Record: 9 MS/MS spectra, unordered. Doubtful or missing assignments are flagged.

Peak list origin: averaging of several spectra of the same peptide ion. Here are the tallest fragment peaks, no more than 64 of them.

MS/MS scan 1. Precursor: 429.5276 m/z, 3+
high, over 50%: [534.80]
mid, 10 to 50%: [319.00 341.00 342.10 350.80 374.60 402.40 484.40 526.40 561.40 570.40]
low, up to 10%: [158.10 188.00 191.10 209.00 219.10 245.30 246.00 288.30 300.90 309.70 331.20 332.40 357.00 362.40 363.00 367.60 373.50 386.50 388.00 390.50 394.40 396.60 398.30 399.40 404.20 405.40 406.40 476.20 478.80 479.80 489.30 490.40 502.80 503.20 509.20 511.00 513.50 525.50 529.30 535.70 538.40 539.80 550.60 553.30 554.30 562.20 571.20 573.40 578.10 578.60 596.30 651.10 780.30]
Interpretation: FATM(+15.99)SDEDKAR
P(correct): 0.99
PTMs: oxidation on M4; Order taken from the database: M4-E7, D8-R11
What each peak is:
  489.30 y4
  484.40 y8^2
  534.80 y9^2 +T
  570.40 y10^2 +A
  219.10 b2 +FA
  561.40 y10-H2O^2
  191.10 a2

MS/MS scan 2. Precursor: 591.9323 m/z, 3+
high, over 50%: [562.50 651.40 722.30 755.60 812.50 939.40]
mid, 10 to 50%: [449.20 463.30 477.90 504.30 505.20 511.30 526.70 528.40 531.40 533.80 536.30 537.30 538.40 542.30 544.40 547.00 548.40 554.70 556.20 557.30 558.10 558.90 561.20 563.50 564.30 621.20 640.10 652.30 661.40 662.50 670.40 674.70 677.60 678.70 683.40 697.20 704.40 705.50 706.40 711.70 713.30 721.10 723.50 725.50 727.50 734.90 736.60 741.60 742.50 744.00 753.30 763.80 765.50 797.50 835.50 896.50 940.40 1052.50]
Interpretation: DMDYVEWLADTM(+15.99)IR
P(correct): 0.90
PTMs: oxidation on M12; Order taken from the database: D1-E6, I13-R14
What each peak is:
  536.30 y4
  651.40 y5 +D
  722.30 y6 +A
  835.50 y7 +L
  511.30 y8^2 +W
  753.30 b6
  939.40 b7 +W
  1052.50 b8 +L
  526.70 b8^2
  562.50 b9^2 +A
  670.40 b11^2 +DT
  744.00 b12^2 +M(+15.99)
  704.40 y6-H2O
  652.30 y5 13C
  940.40 b7 13C

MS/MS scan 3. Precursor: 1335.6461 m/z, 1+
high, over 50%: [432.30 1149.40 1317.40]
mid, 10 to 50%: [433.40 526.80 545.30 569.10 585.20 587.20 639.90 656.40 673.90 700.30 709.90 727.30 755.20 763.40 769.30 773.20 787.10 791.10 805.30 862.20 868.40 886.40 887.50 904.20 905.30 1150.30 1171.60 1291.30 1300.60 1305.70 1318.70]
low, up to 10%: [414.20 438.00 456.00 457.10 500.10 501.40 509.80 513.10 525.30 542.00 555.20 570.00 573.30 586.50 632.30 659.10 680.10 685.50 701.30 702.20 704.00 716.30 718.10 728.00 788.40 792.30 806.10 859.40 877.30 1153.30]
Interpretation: ADSAEVSMIPSTK
P(correct): 0.90
PTMs: none; Order taken from the database: A1-D2, S3-E5, V6-M8, P10-K13
What each peak is:
  432.30 y4
  862.20 y8
  1149.40 y11 +SAE
  791.10 b8
  904.20 b9 +I
  773.20 b8-H2O
  886.40 b9-H2O
  1317.40 prec-H2O
  433.40 y4 13C
  887.50 b9-H2O 13C
  905.30 b9 13C
  1150.30 y11 13C

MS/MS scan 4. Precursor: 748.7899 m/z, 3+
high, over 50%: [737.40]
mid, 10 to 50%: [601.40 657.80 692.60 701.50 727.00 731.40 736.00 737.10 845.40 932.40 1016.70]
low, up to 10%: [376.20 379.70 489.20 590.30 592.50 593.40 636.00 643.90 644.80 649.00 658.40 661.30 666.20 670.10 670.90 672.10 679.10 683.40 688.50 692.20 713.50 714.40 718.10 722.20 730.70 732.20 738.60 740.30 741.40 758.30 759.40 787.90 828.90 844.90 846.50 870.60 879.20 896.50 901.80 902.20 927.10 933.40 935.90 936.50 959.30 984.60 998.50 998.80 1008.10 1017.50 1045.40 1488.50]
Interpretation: FILQLC(+57.02)LAGLALFILVQLAK
P(correct): 0.60
What each peak is:
  679.10 y13^2
  959.30 b8
  1016.70 b9 +G
  657.80 b12^2 +LAL
  731.40 b13^2 +F
  758.30 b6-NH3
  998.50 b9-H2O
  759.40 b6-NH3 13C

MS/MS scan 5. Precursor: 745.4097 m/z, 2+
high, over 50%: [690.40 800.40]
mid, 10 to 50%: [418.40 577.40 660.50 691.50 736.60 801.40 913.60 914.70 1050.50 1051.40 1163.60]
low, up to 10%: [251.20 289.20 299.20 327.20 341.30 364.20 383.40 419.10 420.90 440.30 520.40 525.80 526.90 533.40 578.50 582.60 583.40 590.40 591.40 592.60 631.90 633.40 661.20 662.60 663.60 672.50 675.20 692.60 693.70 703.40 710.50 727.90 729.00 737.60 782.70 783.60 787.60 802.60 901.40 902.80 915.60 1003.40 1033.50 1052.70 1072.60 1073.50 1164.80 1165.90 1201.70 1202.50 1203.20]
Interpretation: AVGVLHLPLGDENR
P(correct): 0.99
PTMs: none; Order taken from the database: A1-V2, G10-D11, N13-R14
What each peak is:
  289.20 y2 +NR
  418.40 y3 +E
  590.40 y5 +GD
  703.40 y6 +L
  800.40 y7 +P
  913.60 y8 +L
  1050.50 y9 +H
  525.80 y9^2
  1163.60 y10 +L
  631.90 y11^2 +V
  660.50 y12^2 +G
  327.20 b4
  440.30 b5 +L
  577.40 b6 +H
  690.40 b7 +L
  787.60 b8 +P
  1072.60 b11 +LGD
  1201.70 b12 +E
  1033.50 y9-NH3
  672.50 b7-H2O
  299.20 a4
  736.60 prec-H2O^2
  578.50 b6 13C
  691.50 b7 13C
  801.40 y7 13C
  914.70 y8 13C
  1051.40 y9 13C
  1073.50 b11 13C
  1202.50 b12 13C

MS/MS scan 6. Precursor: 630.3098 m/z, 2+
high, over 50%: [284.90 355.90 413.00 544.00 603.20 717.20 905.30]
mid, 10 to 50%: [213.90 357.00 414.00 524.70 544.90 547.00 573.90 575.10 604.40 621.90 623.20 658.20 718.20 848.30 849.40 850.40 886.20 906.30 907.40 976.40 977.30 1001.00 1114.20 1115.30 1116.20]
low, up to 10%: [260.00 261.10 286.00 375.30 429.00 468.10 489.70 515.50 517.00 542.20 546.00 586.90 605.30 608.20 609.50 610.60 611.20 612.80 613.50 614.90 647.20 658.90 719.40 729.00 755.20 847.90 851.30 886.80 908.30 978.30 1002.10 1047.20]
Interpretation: (+42.01)-AVAAGMNPMDLK
P(correct): 0.99
PTMs: acetylation on the N-terminus; Order taken from the database: P8-M9, L11-K12
What each peak is:
  260.00 y2 +LK
  375.30 y3 +D
  603.20 y5 +PM
  717.20 y6 +N
  848.30 y7 +M
  905.30 y8 +G
  976.40 y9 +A
  524.70 y10^2 +A
  573.90 y11^2 +V
  718.20 y6 13C
  906.30 y8 13C
  977.30 y9 13C

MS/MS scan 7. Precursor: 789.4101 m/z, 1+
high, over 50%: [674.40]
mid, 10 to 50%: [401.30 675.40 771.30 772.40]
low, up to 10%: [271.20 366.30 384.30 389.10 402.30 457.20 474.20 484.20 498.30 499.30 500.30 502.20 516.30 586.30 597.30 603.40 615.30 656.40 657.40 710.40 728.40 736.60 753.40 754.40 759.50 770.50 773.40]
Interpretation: DASDLLR
P(correct): 0.99
PTMs: none; Order taken from the database: A2-S3
What each peak is:
  401.30 y3 +LLR
  516.30 y4 +D
  674.40 y6 +AS
  502.20 b5
  615.30 b6 +L
  484.20 b5-H2O
  771.30 prec-H2O
  772.40 prec-NH3
  402.30 y3 13C
  675.40 y6 13C

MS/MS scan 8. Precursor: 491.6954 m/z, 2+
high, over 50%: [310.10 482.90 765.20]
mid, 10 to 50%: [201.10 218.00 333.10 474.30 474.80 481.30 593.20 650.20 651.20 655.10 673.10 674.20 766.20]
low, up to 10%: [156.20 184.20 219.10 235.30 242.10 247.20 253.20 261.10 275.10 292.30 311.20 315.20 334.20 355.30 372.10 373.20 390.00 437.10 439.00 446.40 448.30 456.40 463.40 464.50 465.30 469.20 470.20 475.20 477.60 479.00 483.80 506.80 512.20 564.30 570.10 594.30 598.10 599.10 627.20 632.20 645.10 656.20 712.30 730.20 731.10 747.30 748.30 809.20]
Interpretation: GC(+57.02)DGPWGPH
P(correct): 0.99
PTMs: carbamidomethylation on C2; Order taken from the database: G1-C2, P5-W6, P8-H9
What each peak is:
  253.20 y2 +PH
  310.10 y3 +G
  593.20 y5 +PW
  650.20 y6 +G
  765.20 y7 +D
  218.00 b2 +GC(+57.02)
  333.10 b3 +D
  390.00 b4 +G
  673.10 b6 +PW
  730.20 b7 +G
  747.30 y7-H2O
  372.10 b4-H2O
  655.10 b6-H2O
  809.20 b8-H2O
  482.90 prec-H2O^2
  594.30 y5 13C
  651.20 y6 13C
  656.20 b6-H2O 13C
  674.20 b6 13C
  731.10 b7 13C
  748.30 y7-H2O 13C
  766.20 y7 13C

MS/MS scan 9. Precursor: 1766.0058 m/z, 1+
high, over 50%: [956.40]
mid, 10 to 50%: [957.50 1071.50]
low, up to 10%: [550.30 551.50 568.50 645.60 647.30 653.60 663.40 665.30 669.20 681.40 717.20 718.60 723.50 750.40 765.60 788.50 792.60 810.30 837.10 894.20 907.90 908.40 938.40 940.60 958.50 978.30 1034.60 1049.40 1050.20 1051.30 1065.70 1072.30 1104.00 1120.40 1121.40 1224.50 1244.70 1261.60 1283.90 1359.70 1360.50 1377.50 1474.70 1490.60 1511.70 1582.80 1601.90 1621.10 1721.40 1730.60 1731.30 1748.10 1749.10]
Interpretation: ALAINLVDPAAAGTVIEK
P(correct): 0.99
PTMs: none; Order taken from the database: A1-V7, P9-A10, A11-K18
What each peak is:
  788.50 y8
  956.40 y10 +PA
  1071.50 y11 +D
  957.50 y10 13C
  1072.30 y11 13C

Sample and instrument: Organism: Escherichia coli. Fragmentation type: CID. The fragment scans are low resolution (about ±0.5 m/z).